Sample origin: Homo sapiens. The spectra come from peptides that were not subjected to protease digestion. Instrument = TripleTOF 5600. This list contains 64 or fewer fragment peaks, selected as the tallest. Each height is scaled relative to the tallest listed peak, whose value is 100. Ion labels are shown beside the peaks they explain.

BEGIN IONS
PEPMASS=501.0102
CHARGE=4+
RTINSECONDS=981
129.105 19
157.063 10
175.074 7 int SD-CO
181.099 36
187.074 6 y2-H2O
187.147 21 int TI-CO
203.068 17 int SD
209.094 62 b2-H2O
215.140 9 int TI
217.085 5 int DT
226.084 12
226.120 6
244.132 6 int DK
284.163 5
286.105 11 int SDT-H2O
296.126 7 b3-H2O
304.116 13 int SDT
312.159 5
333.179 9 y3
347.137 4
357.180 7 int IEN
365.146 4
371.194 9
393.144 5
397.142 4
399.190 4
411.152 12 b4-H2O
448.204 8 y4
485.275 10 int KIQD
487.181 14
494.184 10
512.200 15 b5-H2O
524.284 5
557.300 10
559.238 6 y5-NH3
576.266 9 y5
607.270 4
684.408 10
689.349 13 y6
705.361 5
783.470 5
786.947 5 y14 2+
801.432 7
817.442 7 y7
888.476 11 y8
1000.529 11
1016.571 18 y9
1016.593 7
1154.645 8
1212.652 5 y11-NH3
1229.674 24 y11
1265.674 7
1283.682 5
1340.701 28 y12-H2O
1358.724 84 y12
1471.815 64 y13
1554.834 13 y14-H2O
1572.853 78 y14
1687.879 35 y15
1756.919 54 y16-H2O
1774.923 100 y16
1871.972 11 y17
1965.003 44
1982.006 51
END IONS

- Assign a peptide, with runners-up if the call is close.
  EPSDTIENVKAKIQDKEG 99%